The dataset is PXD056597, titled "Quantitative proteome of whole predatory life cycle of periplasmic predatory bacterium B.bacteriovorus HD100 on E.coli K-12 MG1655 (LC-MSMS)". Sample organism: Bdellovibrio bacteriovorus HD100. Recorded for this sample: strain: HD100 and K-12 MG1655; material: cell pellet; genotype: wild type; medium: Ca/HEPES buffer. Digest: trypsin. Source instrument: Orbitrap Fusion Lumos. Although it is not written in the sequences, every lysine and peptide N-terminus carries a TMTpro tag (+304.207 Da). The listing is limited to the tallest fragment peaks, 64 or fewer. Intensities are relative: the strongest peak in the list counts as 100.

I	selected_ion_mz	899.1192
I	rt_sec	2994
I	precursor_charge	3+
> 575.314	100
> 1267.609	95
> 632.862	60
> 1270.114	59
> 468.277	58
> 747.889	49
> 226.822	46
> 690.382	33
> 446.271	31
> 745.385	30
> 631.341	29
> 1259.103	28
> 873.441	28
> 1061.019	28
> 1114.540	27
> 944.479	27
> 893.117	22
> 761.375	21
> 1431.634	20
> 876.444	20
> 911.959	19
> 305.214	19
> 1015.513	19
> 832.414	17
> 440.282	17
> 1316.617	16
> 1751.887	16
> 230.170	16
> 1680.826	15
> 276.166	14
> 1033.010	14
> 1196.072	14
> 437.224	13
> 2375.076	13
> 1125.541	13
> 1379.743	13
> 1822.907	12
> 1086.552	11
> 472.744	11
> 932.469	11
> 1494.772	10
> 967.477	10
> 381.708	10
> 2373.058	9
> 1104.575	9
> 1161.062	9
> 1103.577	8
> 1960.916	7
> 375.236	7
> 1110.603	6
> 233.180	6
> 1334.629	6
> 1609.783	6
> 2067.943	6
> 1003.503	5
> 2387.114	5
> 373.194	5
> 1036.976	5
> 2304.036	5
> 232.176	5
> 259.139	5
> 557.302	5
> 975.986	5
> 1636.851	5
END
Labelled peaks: 259.14 is y2-NH3, 276.17 is y2, 305.21 is cleaved tag, 375.24 is y3, 440.28 is a1, 446.27 is y4, 468.28 is b1, 557.30 is y5-H2O, 575.31 is y5, 631.34 is b2, 632.86 is y9^2+, 690.38 is y10^2+, 745.39 is b3, 747.89 is y11^2+, 761.38 is y7, 832.41 is y8, 873.44 is b4, 876.44 is y14^2+, 893.12 is p-H2O^3+, 911.96 is y15^2+, 932.47 is b11^2+, 944.48 is b5, 967.48 is y16-NH3^2+, 975.99 is y16^2+, 1003.50 is b13^2+, 1015.51 is b6, 1033.01 is y17^2+, 1061.02 is b14^2+, 1086.55 is b7, 1114.54 is y18^2+, 1125.54 is b15^2+, 1161.06 is b16^2+, 1316.62 is b9, 1379.74 is y10, 1431.63 is b10, 1494.77 is y11, 1609.78 is y12, 1680.83 is y13, 1751.89 is y14, 1822.91 is y15
Possible peptides:
#1 YYNQAAADDDKAADEAVTR	firm
Modifications: only the fixed ones | Elemental formula: C103[13C]14H181N27[15N]4O41 | Theoretical neutral mass: 2694.3382 Da | Cleavages seen: 17 of 18 | Measured neutral mass: 2694.336 Da